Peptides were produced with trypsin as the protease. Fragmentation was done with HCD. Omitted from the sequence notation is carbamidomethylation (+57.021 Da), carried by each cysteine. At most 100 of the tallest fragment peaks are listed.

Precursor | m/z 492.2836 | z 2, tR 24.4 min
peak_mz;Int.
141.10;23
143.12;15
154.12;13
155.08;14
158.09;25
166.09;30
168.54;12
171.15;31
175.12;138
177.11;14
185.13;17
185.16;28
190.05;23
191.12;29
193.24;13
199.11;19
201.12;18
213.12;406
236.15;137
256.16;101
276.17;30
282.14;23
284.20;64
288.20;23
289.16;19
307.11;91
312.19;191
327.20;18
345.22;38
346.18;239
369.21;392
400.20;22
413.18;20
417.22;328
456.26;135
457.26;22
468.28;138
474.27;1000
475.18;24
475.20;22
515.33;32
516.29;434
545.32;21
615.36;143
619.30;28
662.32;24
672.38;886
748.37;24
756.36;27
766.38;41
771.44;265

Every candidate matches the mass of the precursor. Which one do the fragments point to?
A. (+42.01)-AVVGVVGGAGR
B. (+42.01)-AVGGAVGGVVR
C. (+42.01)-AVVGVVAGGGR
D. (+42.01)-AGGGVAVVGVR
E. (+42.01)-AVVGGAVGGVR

Best fit: C
Number of matched b and y ions: 10 for A, 3 for B, 12 for C, 1 for D and 7 for E.

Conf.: 99%
Marked peaks:
m/z 175.12: y(1)
m/z 289.16: y(3)
m/z 346.18: y(4)
m/z 417.22: y(5)
m/z 516.29: y(6)
m/z 615.36: y(7)
m/z 672.38: y(8)
m/z 771.44: y(9)
m/z 213.12: b(2)
m/z 312.19: b(3)
m/z 369.21: b(4)
m/z 468.28: b(5)
m/z 158.09: y(1)-NH3
m/z 400.20: y(5)-NH3
m/z 185.13: a(2)
m/z 284.20: a(3)
m/z 256.16: int VVG
m/z 327.20: int GVVA